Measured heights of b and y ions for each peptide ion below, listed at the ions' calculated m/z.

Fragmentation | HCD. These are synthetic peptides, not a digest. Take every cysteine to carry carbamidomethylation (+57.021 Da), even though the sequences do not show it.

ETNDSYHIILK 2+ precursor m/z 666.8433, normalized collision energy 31
mz 147.113 intensity 100.0 y1,
mz 231.098 intensity 24.1 b2,
mz 260.197 intensity 97.1 y2,
mz 312.216 intensity 2.0 y5²⁺,
mz 345.140 intensity 2.5 b3,
mz 373.281 intensity 57.8 y3,
mz 393.747 intensity 1.8 y6²⁺,
mz 437.263 intensity 15.8 y7²⁺,
mz 460.167 intensity 3.6 b4,
mz 480.707 intensity 1.9 b8²⁺,
mz 486.365 intensity 38.5 y4,
mz 494.777 intensity 12.8 y8²⁺,
mz 537.249 intensity 1.4 b9²⁺,
mz 547.199 intensity 2.6 b5,
mz 551.798 intensity 36.7 y9²⁺,
mz 602.322 intensity 32.8 y10²⁺,
mz 623.424 intensity 53.0 y5,
mz 710.263 intensity 2.1 b6,
mz 786.487 intensity 36.8 y6,
mz 847.322 intensity 26.0 b7,
mz 873.519 intensity 49.0 y7,
mz 960.406 intensity 25.4 b8,
mz 988.546 intensity 36.4 y8,
mz 1073.490 intensity 21.1 b9,
mz 1102.589 intensity 48.4 y9,
mz 1186.574 intensity 10.5 b10,
mz 1203.637 intensity 3.4 y10

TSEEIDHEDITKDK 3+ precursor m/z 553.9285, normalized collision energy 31
mz 147.113 intensity 44.8 y1,
mz 189.087 intensity 53.4 b2,
mz 262.140 intensity 18.8 y2,
mz 390.235 intensity 8.4 y3,
mz 491.282 intensity 11.5 y4,
mz 493.251 intensity 17.2 y8²⁺,
mz 550.765 intensity 17.6 y9²⁺,
mz 604.366 intensity 7.6 y5,
mz 607.307 intensity 27.2 y10²⁺,
mz 671.828 intensity 46.3 y11²⁺,
mz 736.349 intensity 100.0 y12²⁺,
mz 779.865 intensity 81.5 y13²⁺,
mz 848.436 intensity 10.0 y7,
mz 985.495 intensity 10.3 y8,
mz 1100.522 intensity 7.1 y9

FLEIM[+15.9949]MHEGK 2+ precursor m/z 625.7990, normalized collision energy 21
mz 147.113 intensity 9.5 y1,
mz 204.134 intensity 28.3 y2,
mz 261.160 intensity 70.1 b2,
mz 333.177 intensity 6.1 y3,
mz 390.202 intensity 70.4 b3,
mz 470.236 intensity 7.3 y4,
mz 495.723 intensity 88.9 y8²⁺,
mz 503.286 intensity 17.9 b4,
mz 552.265 intensity 44.7 y9²⁺,
mz 748.312 intensity 60.9 y6,
mz 781.362 intensity 20.3 b6,
mz 861.396 intensity 53.9 y7,
mz 990.438 intensity 100.0 y8,
mz 1047.464 intensity 18.7 b8